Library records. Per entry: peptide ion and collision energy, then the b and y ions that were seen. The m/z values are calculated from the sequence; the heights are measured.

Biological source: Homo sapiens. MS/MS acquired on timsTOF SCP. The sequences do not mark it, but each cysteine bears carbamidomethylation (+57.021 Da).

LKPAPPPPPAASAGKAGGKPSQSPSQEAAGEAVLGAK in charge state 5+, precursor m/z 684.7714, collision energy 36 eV
242.186	34	b2
275.171	48	y3
339.239	100	b3
351.221	79	b7(2+)
388.255	88	y4
443.753	80	y10(2+)
507.329	75	b5
519.311	59	b11(2+)
558.361	40	y6
604.382	66	b6
687.404	60	y7
726.422	79	b16(2+)
744.425	55	y8
815.462	62	y9
886.499	11	y10
1003.563	66	b22(2+)
1015.542	30	y11
1047.079	26	b23(2+)
1124.646	12	b12

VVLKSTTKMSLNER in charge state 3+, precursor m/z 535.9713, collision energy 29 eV
312.228	100	b3
418.204	88	y3
531.289	12	y4
583.795	65	y10(2+)
618.321	70	y5
628.403	69	b6
647.843	100	y11(2+)
704.385	81	y12(2+)
749.361	62	y6

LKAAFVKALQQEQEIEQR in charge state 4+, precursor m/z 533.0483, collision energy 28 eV
303.178	90	y2
432.220	65	y3
471.810	100	b9(2+)
531.329	23	b5
545.304	23	y4
674.347	85	y5
792.941	36	b14(2+)
802.405	39	y6

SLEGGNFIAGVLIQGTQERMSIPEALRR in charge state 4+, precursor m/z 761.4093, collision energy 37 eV
258.174	58	y4(2+)
330.166	44	b3
371.222	86	y6(2+)
444.209	21	b5
444.304	25	y3
558.252	42	b6
644.384	27	y5
679.372	100	y11(2+)
705.320	19	b7
741.437	40	y6
743.401	44	y12(2+)
818.404	45	b8
822.436	56	y14(2+)
886.465	69	y15(2+)
946.463	7	b10
999.549	71	y17(2+)
1113.113	48	y20(2+)

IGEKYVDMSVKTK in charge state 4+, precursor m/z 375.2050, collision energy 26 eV
248.160	81	y2
376.255	87	y3
428.250	69	b4
475.324	53	y4
562.356	21	y5
664.350	10	y11(2+)
693.396	100	y6
808.423	65	y7

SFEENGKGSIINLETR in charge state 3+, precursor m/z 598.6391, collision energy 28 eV
276.167	48	y2
373.214	100	y6(2+)
405.209	33	y3
493.193	8	b4
518.293	47	y4
594.341	75	y11(2+)
632.336	52	y5
638.812	61	b12(2+)
651.362	45	y12(2+)
664.257	62	b6
715.884	34	y13(2+)
745.420	41	y6
780.405	64	y14(2+)
849.374	35	b8
1002.558	22	y9

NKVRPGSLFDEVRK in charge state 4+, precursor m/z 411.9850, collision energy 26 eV
266.166	55	y4(2+)
303.214	39	y2
370.214	62	b7(2+)
402.282	93	y3
426.756	72	b8(2+)
497.272	50	y8(2+)
531.325	93	y4
574.309	9	y10(2+)
646.352	100	y5
739.421	10	b7
793.420	29	y6
906.504	33	y7